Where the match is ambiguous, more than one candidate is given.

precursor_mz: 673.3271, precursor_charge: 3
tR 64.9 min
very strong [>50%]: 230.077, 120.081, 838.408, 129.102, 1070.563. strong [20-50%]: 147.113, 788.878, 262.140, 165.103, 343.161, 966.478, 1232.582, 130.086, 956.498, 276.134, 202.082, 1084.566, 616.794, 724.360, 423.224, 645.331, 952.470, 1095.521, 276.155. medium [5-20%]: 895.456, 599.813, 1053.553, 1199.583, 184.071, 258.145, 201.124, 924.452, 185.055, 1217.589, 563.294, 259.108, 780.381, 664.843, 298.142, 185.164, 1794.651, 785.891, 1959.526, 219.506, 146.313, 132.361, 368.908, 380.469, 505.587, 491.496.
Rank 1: NDIVESKHELDDSLFEK (0.99)
Calculated monoisotopic mass: 2016.9640 Da | Error: -2.2 ppm | Explained intensity: 58% | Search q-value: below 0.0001 | Organism: Trichoplusia ni | Observed mass: 2016.959 Da | Order not fixed by the main ion series: S6-K7, L10-L14
Peak identities: 120.081 [immonium F] | 129.102 [y1-18] | 130.086 [y1-17] | 147.113 [y1] | 201.124 [int SL] | 202.082 [a2] | 230.077 [b2] | 258.145 [y2-18] | 276.155 [y2] | 343.161 [b3] | 423.224 [y3] | 616.794 [y10(2+)] | 724.360 [y12(2+)] | 788.878 [y13(2+)] | 838.408 [y14(2+)] | 952.470 [y16(2+)] | 966.478 [y8] | 1095.521 [y9] | 1232.582 [y10]

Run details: Species sampled: Trichoplusia ni. The sample: strain: High Five cells; material: purified recombinant human UBR4/KCMF1/CALM1 complex with copurified insect proteins; extract: HisTrap affinity and size-exclusion purification. Proteins were proteolysed with trypsin. Setup: Orbitrap Exploris 480, HCD.